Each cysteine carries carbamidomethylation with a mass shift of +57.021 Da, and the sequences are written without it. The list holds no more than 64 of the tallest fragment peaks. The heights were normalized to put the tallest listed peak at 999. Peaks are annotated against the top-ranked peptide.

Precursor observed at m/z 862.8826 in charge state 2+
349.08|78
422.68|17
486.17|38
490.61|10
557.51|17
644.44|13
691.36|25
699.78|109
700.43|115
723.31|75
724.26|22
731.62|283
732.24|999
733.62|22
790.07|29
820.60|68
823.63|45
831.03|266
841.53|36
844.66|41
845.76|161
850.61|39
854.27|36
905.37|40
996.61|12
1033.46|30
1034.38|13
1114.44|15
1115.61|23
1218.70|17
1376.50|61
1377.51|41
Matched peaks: 349.08 -> y3+ +PAR[Label:13C(6)], 486.17 -> y4+ +H, 644.44 -> y6+ +SA, 905.37 -> y8+ +TC, 1033.46 -> y9+ +Q, 732.24 -> y13++, 1376.50 -> b12+, 1034.38 -> y9+ M+1, 1377.51 -> b12+ M+1
Sequences that fit:
1. FDPM[Oxidation]GQQTCSAHPAR[Label:13C(6)] [99%]
PTMs: oxidation on M4 and a heavy SILAC label on R15 | Chemical formula: C64[13C]6H107N23O24S2 | Theoretical neutral mass: 1723.7502 Da | Precursor mass error: +0.3 ppm | Share of listed intensity explained: 47% | Cleavages seen: 6 of 14 | Protein match: H/ACA ribonucleoprotein complex subunit 3 (NOP10, Q9NPE3) | Protein's organism: Homo sapiens | Order not fixed by the main ion series: F1-D2, P3-Q6, T8-C9, S10-A11, P13-R15

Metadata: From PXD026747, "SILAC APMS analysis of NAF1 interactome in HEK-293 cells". The sample analysed here came from Homo sapiens. The sample: strain: Flp-In T-REx 293; material: cells; time: 3 h induction. The digesting enzyme was trypsin. Spectra from LTQ Orbitrap Elite. Fragments were measured at unit resolution, so match them within 0.5 m/z.